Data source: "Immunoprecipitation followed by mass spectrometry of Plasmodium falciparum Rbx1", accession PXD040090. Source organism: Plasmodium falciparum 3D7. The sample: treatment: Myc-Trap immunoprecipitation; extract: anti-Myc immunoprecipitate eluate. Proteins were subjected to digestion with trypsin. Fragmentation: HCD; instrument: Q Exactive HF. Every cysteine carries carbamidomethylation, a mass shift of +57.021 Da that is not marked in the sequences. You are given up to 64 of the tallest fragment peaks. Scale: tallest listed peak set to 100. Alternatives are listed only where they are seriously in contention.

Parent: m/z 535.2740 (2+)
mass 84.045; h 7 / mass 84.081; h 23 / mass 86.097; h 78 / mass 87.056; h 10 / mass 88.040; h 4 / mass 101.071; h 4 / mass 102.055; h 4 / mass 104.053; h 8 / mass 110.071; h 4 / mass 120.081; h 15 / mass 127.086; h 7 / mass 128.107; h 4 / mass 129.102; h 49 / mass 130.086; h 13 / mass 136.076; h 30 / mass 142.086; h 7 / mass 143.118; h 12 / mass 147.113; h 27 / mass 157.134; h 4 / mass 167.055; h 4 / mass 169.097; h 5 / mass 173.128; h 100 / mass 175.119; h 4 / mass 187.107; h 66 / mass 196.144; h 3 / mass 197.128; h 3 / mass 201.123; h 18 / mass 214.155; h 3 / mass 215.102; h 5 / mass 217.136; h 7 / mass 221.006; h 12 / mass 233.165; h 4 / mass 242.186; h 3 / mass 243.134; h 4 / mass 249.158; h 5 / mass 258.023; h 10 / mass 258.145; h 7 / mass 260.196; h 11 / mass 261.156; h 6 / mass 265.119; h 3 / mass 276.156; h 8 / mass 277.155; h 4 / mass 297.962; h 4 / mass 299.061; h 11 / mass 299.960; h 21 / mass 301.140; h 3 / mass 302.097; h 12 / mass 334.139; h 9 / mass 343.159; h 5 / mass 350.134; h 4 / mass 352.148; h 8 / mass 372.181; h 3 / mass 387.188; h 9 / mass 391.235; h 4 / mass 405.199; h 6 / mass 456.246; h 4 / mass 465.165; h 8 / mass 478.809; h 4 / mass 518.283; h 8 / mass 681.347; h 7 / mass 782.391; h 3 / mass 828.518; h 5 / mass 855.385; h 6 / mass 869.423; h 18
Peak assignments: y1 147.113 | y2 276.156 | y3 405.199 | y4 518.283 | y5 681.347 | y6 782.391 | y7 869.423 | b2 201.123 | y1-H2O 129.102 | y1-NH3 130.086 | y2-H2O 258.145 | y3-H2O 387.188 | a2 173.128 | internal LE 243.134 | internal YL-CO 249.158 | internal TY 265.119 | internal YL 277.155 | internal STY-H2O 334.139 | internal STY 352.148 | Imm-E-H2O 84.045 | Imm-K-NH3 84.081 | Imm-L/I 86.097 | Imm-E 102.055 | Imm-Y 136.076
Putative peptide: SLSTYLEEK
How sure: 99%
Formula: C47H76N10O18; Calculated mass: 1068.5339 Da; Share of listed intensity explained: 58%; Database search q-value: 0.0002; Protein: VPS13 domain-containing protein, putative (PF3D7_1346400, C0H5H6); Residues: 1409-1417; Taxon: Plasmodium falciparum; Residues the ladder does not order: S1-L2